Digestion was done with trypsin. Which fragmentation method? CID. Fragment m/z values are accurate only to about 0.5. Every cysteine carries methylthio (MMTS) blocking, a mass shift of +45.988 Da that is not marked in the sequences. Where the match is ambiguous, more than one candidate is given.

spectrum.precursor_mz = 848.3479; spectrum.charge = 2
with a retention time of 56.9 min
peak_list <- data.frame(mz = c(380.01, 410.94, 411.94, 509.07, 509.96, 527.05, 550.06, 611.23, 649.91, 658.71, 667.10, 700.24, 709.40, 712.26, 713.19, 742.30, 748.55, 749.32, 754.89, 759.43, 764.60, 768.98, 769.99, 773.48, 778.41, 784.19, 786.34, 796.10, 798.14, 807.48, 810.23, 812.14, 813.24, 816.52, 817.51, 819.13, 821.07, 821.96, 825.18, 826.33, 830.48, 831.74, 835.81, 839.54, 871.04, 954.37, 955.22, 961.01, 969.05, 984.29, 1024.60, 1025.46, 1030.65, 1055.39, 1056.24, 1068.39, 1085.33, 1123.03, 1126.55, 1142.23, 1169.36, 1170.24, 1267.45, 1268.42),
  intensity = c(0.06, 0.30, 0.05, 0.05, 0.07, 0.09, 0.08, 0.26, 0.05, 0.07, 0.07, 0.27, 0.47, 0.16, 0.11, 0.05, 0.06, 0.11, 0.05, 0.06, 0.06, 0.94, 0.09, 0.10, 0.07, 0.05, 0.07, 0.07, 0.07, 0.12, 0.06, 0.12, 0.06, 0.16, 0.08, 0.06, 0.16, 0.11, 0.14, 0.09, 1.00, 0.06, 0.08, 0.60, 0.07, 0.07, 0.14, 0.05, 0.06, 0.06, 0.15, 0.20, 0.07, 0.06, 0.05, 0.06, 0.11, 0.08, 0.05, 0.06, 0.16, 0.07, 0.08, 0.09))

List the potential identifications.
  DYTM[Oxidation]NTELTTVCDK [almost certain, 99%]

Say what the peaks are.
y3 (410.94), y5 (611.23), y6 (712.26), y7 (825.18), y8 (954.37), y9 (1055.39), y10 (1169.36), y11 2+ (658.71), y12 2+ (709.40), b3 (380.01), b4 (527.05), b6 (742.30), b7 (871.04), b8 (984.29), b9 (1085.33), y12-H2O 2+ (700.24), b4-H2O (509.07), b9-NH3 (1068.39), b11-H2O (1267.45), b11-NH3 (1268.42), p-H2O 2+ (839.54), y3 iso1 (411.94), y7 iso1 (826.33), y9 iso1 (1056.24), y10 iso1 (1170.24)